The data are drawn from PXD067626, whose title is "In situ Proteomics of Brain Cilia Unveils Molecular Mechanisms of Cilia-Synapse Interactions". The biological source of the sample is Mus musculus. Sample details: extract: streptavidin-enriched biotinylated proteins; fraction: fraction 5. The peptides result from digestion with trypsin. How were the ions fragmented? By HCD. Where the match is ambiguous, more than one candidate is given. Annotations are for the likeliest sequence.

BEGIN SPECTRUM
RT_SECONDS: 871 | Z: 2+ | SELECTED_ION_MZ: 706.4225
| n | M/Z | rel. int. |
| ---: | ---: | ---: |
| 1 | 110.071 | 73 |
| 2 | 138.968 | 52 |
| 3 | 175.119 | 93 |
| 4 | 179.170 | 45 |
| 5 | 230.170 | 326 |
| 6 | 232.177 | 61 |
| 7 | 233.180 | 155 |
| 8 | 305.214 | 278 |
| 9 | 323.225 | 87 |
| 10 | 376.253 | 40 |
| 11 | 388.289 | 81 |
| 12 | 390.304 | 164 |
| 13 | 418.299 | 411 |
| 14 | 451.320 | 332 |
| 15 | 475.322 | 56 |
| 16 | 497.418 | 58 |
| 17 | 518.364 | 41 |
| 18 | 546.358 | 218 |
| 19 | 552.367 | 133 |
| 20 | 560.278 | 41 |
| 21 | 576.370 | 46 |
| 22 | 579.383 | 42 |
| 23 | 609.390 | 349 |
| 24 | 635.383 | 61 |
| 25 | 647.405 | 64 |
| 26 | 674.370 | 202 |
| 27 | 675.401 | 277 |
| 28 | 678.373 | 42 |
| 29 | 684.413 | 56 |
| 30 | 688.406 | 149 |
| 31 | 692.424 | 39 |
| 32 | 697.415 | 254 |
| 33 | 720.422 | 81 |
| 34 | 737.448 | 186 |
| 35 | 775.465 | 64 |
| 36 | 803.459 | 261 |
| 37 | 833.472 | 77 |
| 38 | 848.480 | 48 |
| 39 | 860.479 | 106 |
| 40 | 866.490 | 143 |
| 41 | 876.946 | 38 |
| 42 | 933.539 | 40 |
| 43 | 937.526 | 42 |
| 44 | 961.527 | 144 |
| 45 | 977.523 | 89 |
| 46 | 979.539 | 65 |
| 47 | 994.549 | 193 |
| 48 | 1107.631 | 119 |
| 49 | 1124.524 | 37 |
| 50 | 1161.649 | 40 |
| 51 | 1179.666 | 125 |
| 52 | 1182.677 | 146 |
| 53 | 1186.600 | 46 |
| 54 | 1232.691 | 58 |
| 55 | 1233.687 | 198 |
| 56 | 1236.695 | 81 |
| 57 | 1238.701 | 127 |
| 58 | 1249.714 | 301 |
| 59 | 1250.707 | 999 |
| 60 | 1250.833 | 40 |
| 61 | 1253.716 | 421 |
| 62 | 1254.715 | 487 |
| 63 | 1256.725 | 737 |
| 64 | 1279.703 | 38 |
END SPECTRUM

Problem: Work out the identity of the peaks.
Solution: 451.320 [y1 +K[TMTpro]], 552.367 [y2 +T], 609.390 [y3 +G], 737.448 [y4 +Q], 866.490 [y5 +E], 994.549 [y6 +Q], 418.299 [b1 +[TMTpro]-L], 546.358 [b2 +Q], 675.401 [b3 +E], 803.459 [b4 +Q], 860.479 [b5 +G], 961.527 [b6 +T], 720.422 [y4-NH3], 848.480 [y5-H2O], 977.523 [y6-NH3], 390.304 [a1], 518.364 [a2], 647.405 [a3], 775.465 [a4], 933.539 [a6], 697.415 [prec-H2O++], 305.214 [cleaved tag]

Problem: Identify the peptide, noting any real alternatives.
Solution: [TMTpro]-LQEQGTK[TMTpro]
Chance of being right: 0.99
Close rivals: none close

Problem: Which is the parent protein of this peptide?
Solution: Keratin, type II cytoskeletal 5 (Krt5, Q922U2), residues 197 to 203; the same sequence is also encoded elsewhere (other genes: 7).

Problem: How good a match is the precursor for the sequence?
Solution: The calculated value is m/z 706.4237, and the resulting error is -1.6 ppm.